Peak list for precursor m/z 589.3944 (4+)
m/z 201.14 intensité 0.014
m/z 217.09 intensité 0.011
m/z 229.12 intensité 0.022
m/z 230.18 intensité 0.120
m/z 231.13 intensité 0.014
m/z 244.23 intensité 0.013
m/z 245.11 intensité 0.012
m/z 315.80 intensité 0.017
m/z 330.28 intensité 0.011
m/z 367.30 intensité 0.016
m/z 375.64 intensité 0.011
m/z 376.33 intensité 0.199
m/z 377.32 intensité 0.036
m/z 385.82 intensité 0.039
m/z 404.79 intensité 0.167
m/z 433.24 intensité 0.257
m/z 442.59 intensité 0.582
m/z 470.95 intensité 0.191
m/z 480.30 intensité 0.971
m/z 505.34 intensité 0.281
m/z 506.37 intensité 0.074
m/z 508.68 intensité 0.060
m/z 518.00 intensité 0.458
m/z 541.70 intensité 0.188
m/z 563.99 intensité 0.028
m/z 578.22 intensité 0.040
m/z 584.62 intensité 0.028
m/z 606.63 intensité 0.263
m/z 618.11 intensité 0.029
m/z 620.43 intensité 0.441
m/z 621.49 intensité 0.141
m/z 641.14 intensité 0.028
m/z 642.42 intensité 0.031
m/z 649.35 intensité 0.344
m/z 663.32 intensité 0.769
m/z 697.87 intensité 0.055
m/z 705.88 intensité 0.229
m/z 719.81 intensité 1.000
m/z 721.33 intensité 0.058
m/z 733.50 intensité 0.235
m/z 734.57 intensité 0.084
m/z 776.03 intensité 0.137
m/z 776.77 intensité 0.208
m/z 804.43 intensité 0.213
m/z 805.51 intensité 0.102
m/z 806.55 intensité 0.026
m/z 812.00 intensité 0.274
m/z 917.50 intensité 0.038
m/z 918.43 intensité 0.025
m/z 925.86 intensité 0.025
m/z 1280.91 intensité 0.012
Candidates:
* [+229.1629]-K[+229.1629]K[+229.1629]PLGLLIALDEK[+229.1629] | 99%
Mods: a TMT 6/10/11-plex tag on the N-terminus, a TMT 6/10/11-plex tag on K1, a TMT 6/10/11-plex tag on K2 and a TMT 6/10/11-plex tag on K13
Precursor mass error: +0.0 ppm
Matched intensity: 79%
Cleavages seen: 10 of 12
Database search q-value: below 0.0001
Protein: Sucrase-isomaltase, intestinal (Mgam, A0A571BF69)
Observed mass: 2353.548 Da
What each peak is:
m/z 201.14 intensité 0.014 <n/a>
m/z 217.09 intensité 0.011 <n/a>
m/z 229.12 intensité 0.022 <n/a>
m/z 230.18 intensité 0.120 <n/a>
m/z 231.13 intensité 0.014 <n/a>
m/z 244.23 intensité 0.013 <n/a>
m/z 245.11 intensité 0.012 <n/a>
m/z 315.80 intensité 0.017 <n/a>
m/z 330.28 intensité 0.011 <n/a>
m/z 367.30 intensité 0.016 <n/a>
m/z 375.64 intensité 0.011 <n/a>
m/z 376.33 intensité 0.199 <y1>
m/z 377.32 intensité 0.036 <y1+i>
m/z 385.82 intensité 0.039 <n/a>
m/z 404.79 intensité 0.167 <n/a>
m/z 433.24 intensité 0.257 <n/a>
m/z 442.59 intensité 0.582 <b6³⁺>
m/z 470.95 intensité 0.191 <n/a>
m/z 480.30 intensité 0.971 <b7³⁺>
m/z 505.34 intensité 0.281 <y2>
m/z 506.37 intensité 0.074 <y2+i>
m/z 508.68 intensité 0.060 <n/a>
m/z 518.00 intensité 0.458 <b8³⁺>
m/z 541.70 intensité 0.188 <b9³⁺>
m/z 563.99 intensité 0.028 <n/a>
m/z 578.22 intensité 0.040 <b4²⁺>
m/z 584.62 intensité 0.028 <n/a>
m/z 606.63 intensité 0.263 <b5²⁺>
m/z 618.11 intensité 0.029 <n/a>
m/z 620.43 intensité 0.441 <y3>
m/z 621.49 intensité 0.141 <y3+i>
m/z 641.14 intensité 0.028 <n/a>
m/z 642.42 intensité 0.031 <n/a>
m/z 649.35 intensité 0.344 <n/a>
m/z 663.32 intensité 0.769 <b6²⁺>
m/z 697.87 intensité 0.055 <n/a>
m/z 705.88 intensité 0.229 <y11²⁺>
m/z 719.81 intensité 1.000 <b7²⁺>
m/z 721.33 intensité 0.058 <n/a>
m/z 733.50 intensité 0.235 <y4>
m/z 734.57 intensité 0.084 <y4+i>
m/z 776.03 intensité 0.137 <b8²⁺>
m/z 776.77 intensité 0.208 <n/a>
m/z 804.43 intensité 0.213 <y5>
m/z 805.51 intensité 0.102 <y5+i>
m/z 806.55 intensité 0.026 <n/a>
m/z 812.00 intensité 0.274 <b9²⁺>
m/z 917.50 intensité 0.038 <y6>
m/z 918.43 intensité 0.025 <y6+i>
m/z 925.86 intensité 0.025 <b11²⁺>
m/z 1280.91 intensité 0.012 <n/a>

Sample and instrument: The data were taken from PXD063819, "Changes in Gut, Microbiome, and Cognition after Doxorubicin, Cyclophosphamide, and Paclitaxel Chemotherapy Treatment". The sample originates from Mus musculus. The digest was prepared with trypsin. The mass spectrometer was Orbitrap Eclipse. Fragments were measured at unit resolution, so match them within 0.5 m/z.